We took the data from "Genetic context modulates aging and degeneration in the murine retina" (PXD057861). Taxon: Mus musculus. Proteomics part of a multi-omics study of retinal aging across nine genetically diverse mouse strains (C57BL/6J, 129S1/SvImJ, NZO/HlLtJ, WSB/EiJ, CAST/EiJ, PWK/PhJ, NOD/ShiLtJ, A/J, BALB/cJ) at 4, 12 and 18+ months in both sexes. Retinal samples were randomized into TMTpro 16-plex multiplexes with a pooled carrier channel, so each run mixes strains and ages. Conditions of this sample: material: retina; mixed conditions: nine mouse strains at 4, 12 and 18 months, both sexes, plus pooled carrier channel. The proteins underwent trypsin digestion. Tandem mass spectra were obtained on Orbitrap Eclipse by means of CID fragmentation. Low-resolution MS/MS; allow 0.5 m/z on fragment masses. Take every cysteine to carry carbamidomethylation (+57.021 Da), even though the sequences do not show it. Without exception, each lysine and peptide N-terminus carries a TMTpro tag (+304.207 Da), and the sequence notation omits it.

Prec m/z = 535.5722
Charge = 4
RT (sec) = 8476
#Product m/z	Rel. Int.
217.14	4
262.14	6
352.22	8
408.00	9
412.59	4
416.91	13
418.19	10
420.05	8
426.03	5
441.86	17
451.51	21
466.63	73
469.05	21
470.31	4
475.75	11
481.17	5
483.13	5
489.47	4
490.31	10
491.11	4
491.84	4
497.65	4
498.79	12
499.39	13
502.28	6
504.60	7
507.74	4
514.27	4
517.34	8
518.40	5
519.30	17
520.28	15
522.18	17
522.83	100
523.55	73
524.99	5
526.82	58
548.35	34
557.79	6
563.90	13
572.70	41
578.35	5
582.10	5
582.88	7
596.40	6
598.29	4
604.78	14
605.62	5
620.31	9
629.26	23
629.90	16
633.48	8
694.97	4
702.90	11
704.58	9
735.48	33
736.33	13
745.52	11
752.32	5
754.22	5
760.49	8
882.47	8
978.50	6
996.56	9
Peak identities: none made
What it could be: no reliable match